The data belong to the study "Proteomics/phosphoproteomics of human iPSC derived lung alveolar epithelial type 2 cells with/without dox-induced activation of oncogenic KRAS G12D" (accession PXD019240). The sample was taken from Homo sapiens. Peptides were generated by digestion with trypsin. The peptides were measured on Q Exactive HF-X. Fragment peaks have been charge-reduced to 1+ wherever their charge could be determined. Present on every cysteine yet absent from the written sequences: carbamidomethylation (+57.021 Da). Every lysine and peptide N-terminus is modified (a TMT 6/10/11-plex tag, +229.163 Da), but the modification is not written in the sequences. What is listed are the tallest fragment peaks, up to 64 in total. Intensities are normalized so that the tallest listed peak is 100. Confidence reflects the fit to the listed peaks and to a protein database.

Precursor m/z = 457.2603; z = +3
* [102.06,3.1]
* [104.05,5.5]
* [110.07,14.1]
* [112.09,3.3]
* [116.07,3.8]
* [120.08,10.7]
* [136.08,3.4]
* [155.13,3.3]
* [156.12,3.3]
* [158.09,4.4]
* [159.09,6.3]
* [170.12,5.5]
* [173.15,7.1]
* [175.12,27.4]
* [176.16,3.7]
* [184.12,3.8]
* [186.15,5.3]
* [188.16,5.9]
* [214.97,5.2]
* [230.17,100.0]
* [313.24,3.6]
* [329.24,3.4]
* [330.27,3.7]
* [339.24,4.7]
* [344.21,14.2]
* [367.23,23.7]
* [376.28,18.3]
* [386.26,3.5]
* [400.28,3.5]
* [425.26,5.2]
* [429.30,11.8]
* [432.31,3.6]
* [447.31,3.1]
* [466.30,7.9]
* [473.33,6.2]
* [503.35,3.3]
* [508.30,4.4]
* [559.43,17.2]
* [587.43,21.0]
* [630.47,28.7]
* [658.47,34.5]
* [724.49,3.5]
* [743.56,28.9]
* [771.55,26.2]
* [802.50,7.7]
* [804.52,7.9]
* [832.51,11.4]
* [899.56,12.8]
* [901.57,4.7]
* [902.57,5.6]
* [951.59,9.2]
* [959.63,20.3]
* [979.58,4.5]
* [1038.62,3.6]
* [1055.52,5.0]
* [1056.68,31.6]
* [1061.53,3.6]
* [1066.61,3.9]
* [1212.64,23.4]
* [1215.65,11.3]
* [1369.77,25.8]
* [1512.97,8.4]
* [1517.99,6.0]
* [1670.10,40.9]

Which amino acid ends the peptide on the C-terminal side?
Arginine (R)

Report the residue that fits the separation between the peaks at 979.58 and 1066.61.
A residue mass of 87.03, that of serine (S), matches the observed gap of 87.03.

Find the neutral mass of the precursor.
Take the m/z, subtract 1.00728, multiply what remains by 3, and you get 1368.759 Da.

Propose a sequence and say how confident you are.
* KMNFSER: 0.95

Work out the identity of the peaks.
Imm-E	102.06
Imm-M	104.05
Imm-R-NH3	112.09
Imm-F	120.08
y1-NH3	158.09
y1	175.12
intact tag	230.17
a1	559.43
b1	587.43
a3	804.52
b3	832.51
a4	951.59
b4	979.58
a5	1038.62
b5	1066.61
precursor	1369.77

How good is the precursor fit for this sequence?
The calculated m/z comes out at 457.2603, for an error of +0.1 ppm.

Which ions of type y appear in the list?
y1.

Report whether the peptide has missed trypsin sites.
1 skipped, after K1.